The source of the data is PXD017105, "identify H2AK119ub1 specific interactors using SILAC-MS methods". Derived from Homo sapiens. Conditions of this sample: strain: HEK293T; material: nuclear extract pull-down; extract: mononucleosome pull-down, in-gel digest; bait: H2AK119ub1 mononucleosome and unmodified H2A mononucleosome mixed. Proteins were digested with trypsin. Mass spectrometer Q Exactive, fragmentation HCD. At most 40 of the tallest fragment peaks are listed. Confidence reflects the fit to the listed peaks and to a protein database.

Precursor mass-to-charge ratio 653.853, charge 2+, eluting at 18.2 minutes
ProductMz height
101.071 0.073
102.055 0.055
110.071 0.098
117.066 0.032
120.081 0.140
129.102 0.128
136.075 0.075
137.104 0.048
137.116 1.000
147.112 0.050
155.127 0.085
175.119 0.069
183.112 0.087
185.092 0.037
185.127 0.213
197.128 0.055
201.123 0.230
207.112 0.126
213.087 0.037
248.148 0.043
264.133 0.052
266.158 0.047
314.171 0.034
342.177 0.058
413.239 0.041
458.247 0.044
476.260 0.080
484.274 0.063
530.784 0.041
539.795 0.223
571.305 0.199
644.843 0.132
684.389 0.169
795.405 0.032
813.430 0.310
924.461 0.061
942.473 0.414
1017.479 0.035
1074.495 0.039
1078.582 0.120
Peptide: EVK[Label:13C(6)15N(2)]EELSAVER[Label:13C(6)15N(4)]
How sure: 0.99
Modifications: a heavy SILAC label on K3 and a heavy SILAC label on R11
Intensity explained: 50%
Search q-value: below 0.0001
Protein match: Proliferation marker protein Ki-67 (MKI67, P46013)
Location: 2611-2621
Stretches of unproven order: E1-V2
Assignments: a1 at 102.055, y1 at 185.127, a2 at 201.123, int(K[Label:13C(6)15N(2)]E-18) at 248.148, int(K[Label:13C(6)15N(2)]E) at 266.158, y2 at 314.171, y3 at 413.239, b4-18 at 476.260, y4 at 484.274, y9^2 at 539.795, y5 at 571.305, parent-18^2 at 644.843, y6 at 684.389, y7 at 813.430, y8-18 at 924.461, y8 at 942.473, y9 at 1078.582